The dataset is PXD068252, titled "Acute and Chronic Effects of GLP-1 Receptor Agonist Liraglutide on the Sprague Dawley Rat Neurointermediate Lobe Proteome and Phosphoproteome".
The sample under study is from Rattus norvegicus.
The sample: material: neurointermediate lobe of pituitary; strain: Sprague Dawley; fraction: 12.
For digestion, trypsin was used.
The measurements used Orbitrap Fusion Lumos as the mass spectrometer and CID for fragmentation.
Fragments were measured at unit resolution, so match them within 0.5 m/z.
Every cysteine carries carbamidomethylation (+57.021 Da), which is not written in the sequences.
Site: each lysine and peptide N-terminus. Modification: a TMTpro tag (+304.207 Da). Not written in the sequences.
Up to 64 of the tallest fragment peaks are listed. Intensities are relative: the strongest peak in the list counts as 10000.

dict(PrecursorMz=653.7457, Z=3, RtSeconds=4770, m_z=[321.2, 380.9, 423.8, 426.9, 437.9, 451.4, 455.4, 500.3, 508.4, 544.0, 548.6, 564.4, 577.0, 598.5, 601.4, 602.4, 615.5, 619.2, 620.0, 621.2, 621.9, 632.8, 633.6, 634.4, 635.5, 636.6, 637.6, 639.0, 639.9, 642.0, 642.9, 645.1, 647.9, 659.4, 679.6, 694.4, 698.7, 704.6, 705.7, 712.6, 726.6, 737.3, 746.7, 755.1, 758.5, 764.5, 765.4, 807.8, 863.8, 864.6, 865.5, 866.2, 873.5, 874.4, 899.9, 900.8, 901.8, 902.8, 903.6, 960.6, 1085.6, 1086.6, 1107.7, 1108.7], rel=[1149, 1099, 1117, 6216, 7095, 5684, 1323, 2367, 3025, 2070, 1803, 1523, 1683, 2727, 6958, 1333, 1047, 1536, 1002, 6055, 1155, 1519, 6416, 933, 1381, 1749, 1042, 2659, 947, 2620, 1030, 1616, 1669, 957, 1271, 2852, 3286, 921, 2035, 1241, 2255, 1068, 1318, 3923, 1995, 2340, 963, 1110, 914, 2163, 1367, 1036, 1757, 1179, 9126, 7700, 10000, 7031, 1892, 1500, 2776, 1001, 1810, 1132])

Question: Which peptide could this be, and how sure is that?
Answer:
#1 KATVSGLWGK, probability 99%

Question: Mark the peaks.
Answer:
451.4	y1
455.4	b3++
508.4	y2
548.6	b5++
633.6	b7++
647.9	p-H2O+++
694.4	y3
726.6	b8++
755.1	b9++
864.6	y5
865.5	y5 M+1

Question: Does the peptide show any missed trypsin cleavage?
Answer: 1 missed: after K1.